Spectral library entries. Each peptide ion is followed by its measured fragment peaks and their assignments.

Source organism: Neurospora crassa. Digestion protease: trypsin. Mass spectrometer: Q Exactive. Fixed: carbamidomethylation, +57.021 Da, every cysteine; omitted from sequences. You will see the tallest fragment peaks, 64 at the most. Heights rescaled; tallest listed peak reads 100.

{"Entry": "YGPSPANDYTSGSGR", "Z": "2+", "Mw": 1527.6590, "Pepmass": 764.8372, "Mz": [115.087, 127.087, 129.102, 136.076, 141.102, 155.081, 157.097, 167.082, 169.098, 175.119, 185.092, 198.123, 216.134, 221.092, 224.103, 238.117, 240.134, 242.114, 256.129, 265.118, 283.140, 293.113, 297.192, 339.203, 349.187, 358.207, 361.187, 364.150, 367.197, 369.176, 376.191, 379.197, 387.168, 398.166, 433.170, 449.204, 451.182, 463.225, 478.264, 508.238, 520.243, 530.261, 532.239, 547.286, 562.752, 564.273, 565.290, 579.276, 606.265, 648.297, 660.331, 666.314, 678.345, 706.333, 719.367, 727.335, 737.377, 747.369, 842.360, 956.404, 1027.442, 1107.447, 1124.495, 1211.526], "intensity": [7, 9, 31, 39, 15, 12, 47, 14, 17, 15, 26, 8, 24, 10, 12, 8, 12, 16, 11, 10, 9, 33, 11, 9, 8, 9, 14, 23, 27, 7, 12, 13, 9, 15, 16, 9, 9, 21, 8, 8, 8, 8, 9, 9, 54, 30, 8, 11, 7, 9, 7, 9, 8, 7, 8, 55, 11, 20, 25, 43, 31, 8, 100, 22], "ann": ["", "internal GP-CO", "", "imm(Y)", "internal PA-CO", "internal GP", "internal PS-CO", "internal PS-H2O", "internal PA", "y1", "internal PS", "", "", "b2", "internal GPS-H2O", "internal SPA-H2O", "", "internal GPS", "internal SPA", "internal YT", "internal PAN", "", "", "", "", "", "", "", "", "", "y4", "", "b4-H2O", "internal PAND", "", "", "", "y5", "", "", "", "", "", "", "y11++", "y6", "", "", "y12++", "", "", "", "", "", "", "y7", "", "", "y8", "y9", "y10", "", "y11", "y12"]}
Posterior probability: 99%

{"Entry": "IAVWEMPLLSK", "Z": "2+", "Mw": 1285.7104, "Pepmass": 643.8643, "Mz": [110.071, 120.081, 127.087, 129.102, 130.065, 130.086, 132.081, 136.076, 141.102, 143.118, 147.113, 157.133, 159.092, 169.097, 170.060, 171.113, 175.119, 183.149, 184.073, 185.128, 187.087, 187.108, 199.180, 201.123, 211.144, 215.139, 217.133, 227.175, 234.145, 239.175, 245.128, 258.160, 284.197, 286.155, 299.102, 301.187, 302.150, 316.129, 324.228, 333.188, 342.183, 347.229, 387.240, 411.259, 415.190, 447.170, 455.270, 462.230, 471.226, 493.754, 495.273, 539.356, 557.366, 575.314, 688.405, 745.419, 770.392, 799.436, 817.448, 892.488, 989.541, 1003.527, 1060.579, 1102.592], "intensity": [12, 26, 21, 20, 9, 6, 6, 10, 8, 7, 12, 49, 51, 8, 7, 4, 11, 15, 6, 100, 10, 4, 45, 5, 26, 4, 18, 30, 17, 10, 9, 14, 10, 15, 4, 11, 9, 18, 19, 8, 9, 20, 5, 8, 7, 5, 5, 6, 4, 13, 7, 4, 61, 17, 32, 32, 4, 7, 24, 20, 27, 19, 14, 4], "ann": ["", "", "", "y1-H2O", "", "y1-NH3", "", "", "", "internal AV-CO", "y1", "a2", "imm(W)", "", "", "internal AV", "", "internal PL-CO", "", "b2", "", "", "internal LL-CO", "internal LS", "internal PL", "", "", "internal LL", "y2", "", "", "internal VW-CO", "b3", "internal VW", "", "", "", "internal WE", "internal PLL", "", "internal MPL", "y3", "", "internal PLLS", "", "internal WEM", "internal MPLL", "", "internal EMPL", "y8-NH3++", "", "y5-H2O", "y5", "", "y6", "", "", "y7-H2O", "y7", "", "", "y8", "", "y9"]}
Posterior probability: 99%

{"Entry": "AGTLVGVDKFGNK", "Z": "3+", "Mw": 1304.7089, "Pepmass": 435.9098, "Mz": [101.071, 110.072, 113.071, 120.081, 129.066, 129.102, 130.087, 131.081, 136.075, 141.102, 143.118, 147.113, 157.097, 159.076, 159.113, 169.097, 169.133, 171.076, 175.119, 183.149, 184.107, 185.165, 187.108, 187.144, 191.118, 197.128, 212.103, 213.160, 215.139, 219.112, 226.119, 226.154, 230.113, 240.134, 244.129, 254.149, 261.156, 292.166, 297.193, 316.679, 318.177, 322.187, 323.134, 325.188, 325.224, 373.181, 432.732, 465.244, 482.266, 529.275, 535.299, 547.285, 554.326, 583.318, 593.339, 632.350, 654.354, 691.340, 703.385, 708.364, 759.426, 846.444, 864.454, 963.512], "intensity": [21, 19, 8, 53, 18, 100, 15, 4, 13, 38, 5, 21, 13, 8, 12, 35, 13, 4, 39, 4, 11, 36, 4, 56, 14, 18, 8, 8, 21, 11, 25, 32, 8, 4, 21, 42, 9, 4, 20, 20, 17, 9, 5, 5, 4, 5, 22, 33, 12, 5, 7, 15, 4, 4, 17, 56, 9, 5, 25, 25, 5, 4, 43, 5], "ann": ["a2", "", "", "imm(F)", "b2", "y1-H2O", "y1-NH3", "y2++", "", "", "", "y1", "", "", "", "", "", "", "", "", "", "", "", "", "", "", "b3-H2O", "", "", "", "", "", "b3", "", "y2-NH3", "", "y2", "", "", "", "y3", "", "", "b4-H2O", "", "", "y8++", "y4", "y9++", "", "", "", "", "", "y5", "", "", "y6-NH3", "", "y6", "", "y8-H2O", "y8", ""]}
Posterior probability: 99%